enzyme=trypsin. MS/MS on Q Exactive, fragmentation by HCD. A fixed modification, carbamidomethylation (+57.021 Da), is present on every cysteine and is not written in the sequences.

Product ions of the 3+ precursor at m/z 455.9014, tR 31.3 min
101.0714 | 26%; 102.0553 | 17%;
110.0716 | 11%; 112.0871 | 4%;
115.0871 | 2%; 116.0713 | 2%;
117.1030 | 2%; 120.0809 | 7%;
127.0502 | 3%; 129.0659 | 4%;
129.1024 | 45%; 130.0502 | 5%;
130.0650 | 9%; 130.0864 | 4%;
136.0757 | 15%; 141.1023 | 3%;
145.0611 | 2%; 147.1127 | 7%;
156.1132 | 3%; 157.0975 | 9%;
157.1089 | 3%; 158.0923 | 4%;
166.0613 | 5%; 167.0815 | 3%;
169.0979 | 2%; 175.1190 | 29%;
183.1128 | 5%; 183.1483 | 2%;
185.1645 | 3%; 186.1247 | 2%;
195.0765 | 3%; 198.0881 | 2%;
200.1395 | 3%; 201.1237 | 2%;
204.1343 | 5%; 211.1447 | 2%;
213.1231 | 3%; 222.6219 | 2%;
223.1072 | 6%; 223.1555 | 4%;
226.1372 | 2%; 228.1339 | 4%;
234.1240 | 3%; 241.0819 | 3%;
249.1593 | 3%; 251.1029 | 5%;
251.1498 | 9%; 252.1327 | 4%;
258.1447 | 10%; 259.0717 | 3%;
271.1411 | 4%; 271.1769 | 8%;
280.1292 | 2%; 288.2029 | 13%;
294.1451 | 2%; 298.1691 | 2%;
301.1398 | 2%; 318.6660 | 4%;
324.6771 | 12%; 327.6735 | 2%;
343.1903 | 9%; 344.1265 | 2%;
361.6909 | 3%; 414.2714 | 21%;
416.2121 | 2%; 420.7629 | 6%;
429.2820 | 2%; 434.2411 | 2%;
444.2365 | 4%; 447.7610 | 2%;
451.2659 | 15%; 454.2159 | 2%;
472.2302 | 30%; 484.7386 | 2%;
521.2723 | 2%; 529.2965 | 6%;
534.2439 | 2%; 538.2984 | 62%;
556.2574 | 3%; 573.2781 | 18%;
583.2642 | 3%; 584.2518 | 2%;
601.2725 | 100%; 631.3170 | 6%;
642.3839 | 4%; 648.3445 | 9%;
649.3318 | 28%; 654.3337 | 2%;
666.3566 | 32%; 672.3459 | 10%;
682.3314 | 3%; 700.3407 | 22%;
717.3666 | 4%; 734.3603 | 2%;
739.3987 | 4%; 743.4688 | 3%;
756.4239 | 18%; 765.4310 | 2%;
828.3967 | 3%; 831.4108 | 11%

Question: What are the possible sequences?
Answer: RWEEVQSYIR
Confidence: near certain

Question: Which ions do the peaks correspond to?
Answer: Q immonium 101.0714, E immonium 102.0553, R-NH3 immonium 112.0871, Y immonium 136.0757, y1-H2O 157.1089, y1-NH3 158.0923, y1 175.1190, internal VQ-CO 200.1395, internal SY-CO 223.1072, y3 2+ 226.1372, internal VQ 228.1339, internal SY 251.1029, y2-NH3 271.1769, y2 288.2029, b4 2+ 301.1398, y5-H2O 2+ 324.6771, b2 343.1903, y3-NH3 434.2411, a3 444.2365, y3 451.2659, b3-H2O 454.2159, b3 472.2302, y4-NH3 521.2723, y4 538.2984, a4 573.2781, b4-H2O 583.2642, b4-NH3 584.2518, b4 601.2725, y5-H2O 648.3445, y5-NH3 649.3318, y5 666.3566, a5 672.3459, b5-H2O 682.3314, b5 700.3407, y6 765.4310, b6 828.3967

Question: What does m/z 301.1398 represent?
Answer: m/z 301.1398 is due to b4 2+, that is, the first 4 residues (RWEE), charge 2+.

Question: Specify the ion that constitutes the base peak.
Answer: The peak at m/z 601.2725 is assigned to b4, which represents the first 4 residues (RWEE), charge 1+.

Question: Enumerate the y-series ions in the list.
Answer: y1, y2, y3, y4, y5 and y6.

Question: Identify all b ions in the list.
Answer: b2, b3, b4, b5 and b6.